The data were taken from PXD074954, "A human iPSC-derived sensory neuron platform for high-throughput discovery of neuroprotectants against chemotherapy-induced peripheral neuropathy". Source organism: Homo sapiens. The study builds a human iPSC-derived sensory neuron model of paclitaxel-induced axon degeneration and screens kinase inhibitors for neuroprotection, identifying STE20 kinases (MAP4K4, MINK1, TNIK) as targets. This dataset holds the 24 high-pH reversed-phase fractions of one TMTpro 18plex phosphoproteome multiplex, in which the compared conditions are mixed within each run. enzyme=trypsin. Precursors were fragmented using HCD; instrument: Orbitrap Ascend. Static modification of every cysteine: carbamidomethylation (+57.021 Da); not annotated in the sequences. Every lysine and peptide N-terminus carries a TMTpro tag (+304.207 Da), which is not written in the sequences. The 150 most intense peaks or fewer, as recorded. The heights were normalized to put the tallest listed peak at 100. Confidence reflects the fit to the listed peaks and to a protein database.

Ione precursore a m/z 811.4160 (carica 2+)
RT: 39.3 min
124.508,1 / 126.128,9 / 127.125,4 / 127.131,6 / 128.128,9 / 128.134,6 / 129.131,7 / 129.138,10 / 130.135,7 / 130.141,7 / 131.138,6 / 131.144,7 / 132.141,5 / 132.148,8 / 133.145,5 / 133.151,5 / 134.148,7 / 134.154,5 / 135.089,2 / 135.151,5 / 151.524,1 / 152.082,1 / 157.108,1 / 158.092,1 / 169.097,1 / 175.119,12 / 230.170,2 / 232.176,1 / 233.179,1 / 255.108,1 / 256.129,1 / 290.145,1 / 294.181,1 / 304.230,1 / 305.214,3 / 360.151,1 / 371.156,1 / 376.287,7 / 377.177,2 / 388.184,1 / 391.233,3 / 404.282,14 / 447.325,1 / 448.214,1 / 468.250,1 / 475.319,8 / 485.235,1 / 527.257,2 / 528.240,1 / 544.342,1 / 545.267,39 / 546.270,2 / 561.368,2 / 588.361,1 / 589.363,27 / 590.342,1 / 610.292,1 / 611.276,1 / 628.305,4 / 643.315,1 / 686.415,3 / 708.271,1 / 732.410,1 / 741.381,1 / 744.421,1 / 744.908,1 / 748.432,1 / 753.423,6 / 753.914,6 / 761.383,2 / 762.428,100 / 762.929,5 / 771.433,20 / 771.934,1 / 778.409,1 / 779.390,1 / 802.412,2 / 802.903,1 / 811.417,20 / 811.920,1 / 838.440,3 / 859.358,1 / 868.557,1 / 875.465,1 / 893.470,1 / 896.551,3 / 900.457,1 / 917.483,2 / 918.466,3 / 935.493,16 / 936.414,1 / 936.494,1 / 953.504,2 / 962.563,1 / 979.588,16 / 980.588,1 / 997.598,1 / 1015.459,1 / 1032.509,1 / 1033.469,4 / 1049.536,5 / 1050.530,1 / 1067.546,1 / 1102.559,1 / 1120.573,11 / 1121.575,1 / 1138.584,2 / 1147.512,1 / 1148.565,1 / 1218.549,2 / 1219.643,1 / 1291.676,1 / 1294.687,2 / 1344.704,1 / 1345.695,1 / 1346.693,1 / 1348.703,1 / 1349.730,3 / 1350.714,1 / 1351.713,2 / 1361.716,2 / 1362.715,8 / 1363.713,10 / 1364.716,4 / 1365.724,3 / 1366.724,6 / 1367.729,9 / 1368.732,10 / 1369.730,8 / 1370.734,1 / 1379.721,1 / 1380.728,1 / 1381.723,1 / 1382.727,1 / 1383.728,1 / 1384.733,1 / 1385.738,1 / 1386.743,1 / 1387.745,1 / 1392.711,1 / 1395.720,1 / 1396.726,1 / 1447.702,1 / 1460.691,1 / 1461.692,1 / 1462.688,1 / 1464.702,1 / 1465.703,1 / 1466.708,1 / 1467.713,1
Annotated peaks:
| m/z | ion |
|---|---|
| 175.119 | y1 +R |
| 290.145 | y2 +D |
| 377.177 | y3 +S |
| 448.214 | y4 +A |
| 545.267 | y5 +P |
| 936.414 | y8 +PLT(+79.97) |
| 1033.469 | y9 +P |
| 1147.512 | y10 +N |
| 1218.549 | y11 +A |
| 404.282 | b1 +V |
| 475.319 | b2 +A |
| 589.363 | b3 +N |
| 686.415 | b4 +P |
| 896.551 | b6 +PL |
| 1447.702 | b11 |
| 157.108 | y1-H2O |
| 158.092 | y1-NH3 |
| 360.151 | y3-NH3 |
| 527.257 | y5-H2O |
| 528.240 | y5-NH3 |
| 628.305 | y6-H3PO4 |
| 708.271 | y6-H2O |
| 741.381 | y7-H3PO4 |
| 838.440 | y8-H3PO4 |
| 935.493 | y9-H3PO4 |
| 1015.459 | y9-H2O |
| 468.250 | y9-H3PO4++ |
| 1049.536 | y10-H3PO4 |
| 1120.573 | y11-H3PO4 |
| 979.588 | b7-H3PO4 |
| 1349.730 | b11-H3PO4 |
| 376.287 | a1 |
| 447.325 | a2 |
| 561.368 | a3 |
| 868.557 | a6 |
| 762.428 | precursor-H3PO4++ |
| 802.412 | precursor-H2O++ |
| 802.903 | precursor-NH3++ |
| 811.417 | precursor++ |
| 169.097 | int(PA) |
| 256.129 | int(PAS) |
| 371.156 | int(PASD) |
| 305.214 | whole tag |
| 126.128 | tag reporter |
| 127.125 | tag reporter |
| 127.131 | tag reporter |
| 128.128 | tag reporter |
| 128.134 | tag reporter |
| 129.131 | tag reporter |
| 129.138 | tag reporter |
| 130.135 | tag reporter |
| 130.141 | tag reporter |
| 131.138 | tag reporter |
| 131.144 | tag reporter |
| 132.141 | tag reporter |
| 132.148 | tag reporter |
| 133.145 | tag reporter |
| 133.151 | tag reporter |
| 134.148 | tag reporter |
| 134.154 | tag reporter |
| 135.151 | tag reporter |
| 546.270 | y5 13C |
| 762.929 | precursor-H3PO4++ 13C |
| 811.920 | precursor++ 13C |
| 936.494 | y9-H3PO4 13C |
| 980.588 | b7-H3PO4 13C |
| 1121.575 | y11-H3PO4 13C |
Likeliest peptide: VANPPLT(+79.97)PASDR (confidence 0.99)
Modifications: phosphorylation on T7 | Monoisotopic mass: 1620.8197 Da | Backbone bonds with an ion: 10 of 11 | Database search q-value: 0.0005 | Protein match: Zinc fingers and homeoboxes protein 2 (ZHX2, Q9Y6X8) | Position in protein: 433-444 | Stretches of unproven order: P5-L6